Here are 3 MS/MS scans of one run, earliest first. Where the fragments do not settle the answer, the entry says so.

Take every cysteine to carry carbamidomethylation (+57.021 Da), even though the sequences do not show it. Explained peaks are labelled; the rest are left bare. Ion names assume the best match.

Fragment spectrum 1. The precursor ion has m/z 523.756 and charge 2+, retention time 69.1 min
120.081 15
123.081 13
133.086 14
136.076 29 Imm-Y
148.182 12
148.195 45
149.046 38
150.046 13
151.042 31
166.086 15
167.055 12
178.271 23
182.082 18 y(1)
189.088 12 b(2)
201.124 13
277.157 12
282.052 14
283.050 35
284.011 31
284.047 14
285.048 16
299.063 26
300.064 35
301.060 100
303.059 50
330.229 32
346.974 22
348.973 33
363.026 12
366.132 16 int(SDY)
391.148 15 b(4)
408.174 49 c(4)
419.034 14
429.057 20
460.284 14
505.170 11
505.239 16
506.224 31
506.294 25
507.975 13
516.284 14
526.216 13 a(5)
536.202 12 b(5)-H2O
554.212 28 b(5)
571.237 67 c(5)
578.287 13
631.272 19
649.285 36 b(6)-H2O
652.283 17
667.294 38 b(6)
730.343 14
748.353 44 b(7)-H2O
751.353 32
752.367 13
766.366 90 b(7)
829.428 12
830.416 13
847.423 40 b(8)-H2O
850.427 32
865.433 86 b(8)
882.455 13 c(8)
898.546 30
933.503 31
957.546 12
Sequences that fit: {"STSDYLVVY": "very likely"}
PTMs: none; Calculated mass: 1045.4968 Da; Order taken from the database: S1-T2, S3-D4

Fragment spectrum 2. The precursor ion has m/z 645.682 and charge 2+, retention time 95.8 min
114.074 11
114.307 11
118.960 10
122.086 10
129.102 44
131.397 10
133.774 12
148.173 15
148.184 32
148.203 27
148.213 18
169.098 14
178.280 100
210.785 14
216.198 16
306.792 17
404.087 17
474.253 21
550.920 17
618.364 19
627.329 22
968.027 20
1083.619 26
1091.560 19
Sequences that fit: no peptide assigned

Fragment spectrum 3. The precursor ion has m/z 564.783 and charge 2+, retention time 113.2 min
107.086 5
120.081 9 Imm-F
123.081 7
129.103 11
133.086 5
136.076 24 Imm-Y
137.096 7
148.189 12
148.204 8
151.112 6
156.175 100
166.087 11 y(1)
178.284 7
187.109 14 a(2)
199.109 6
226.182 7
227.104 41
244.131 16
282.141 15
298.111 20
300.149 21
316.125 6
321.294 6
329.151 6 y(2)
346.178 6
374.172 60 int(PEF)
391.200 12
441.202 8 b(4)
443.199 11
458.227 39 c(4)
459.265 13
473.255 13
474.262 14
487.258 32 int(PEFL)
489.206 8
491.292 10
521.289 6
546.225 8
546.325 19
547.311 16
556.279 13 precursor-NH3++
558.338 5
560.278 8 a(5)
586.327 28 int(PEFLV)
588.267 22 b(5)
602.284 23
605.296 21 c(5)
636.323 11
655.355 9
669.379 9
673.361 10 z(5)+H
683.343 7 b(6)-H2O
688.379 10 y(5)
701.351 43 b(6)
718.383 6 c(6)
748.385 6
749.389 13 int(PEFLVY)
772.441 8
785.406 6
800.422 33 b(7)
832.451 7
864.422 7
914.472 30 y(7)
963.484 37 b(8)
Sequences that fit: {"DVPEFLVYF": "very likely"}
PTMs: none; Calculated mass: 1127.5539 Da; Order taken from the database: D1-V2, P3-E4

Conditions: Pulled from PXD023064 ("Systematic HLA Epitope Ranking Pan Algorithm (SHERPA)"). Derived from Homo sapiens. Keep in mind that nobody digested this sample with a protease before measuring it. MS2 spectra: EThcD, acquired on Orbitrap Fusion Lumos.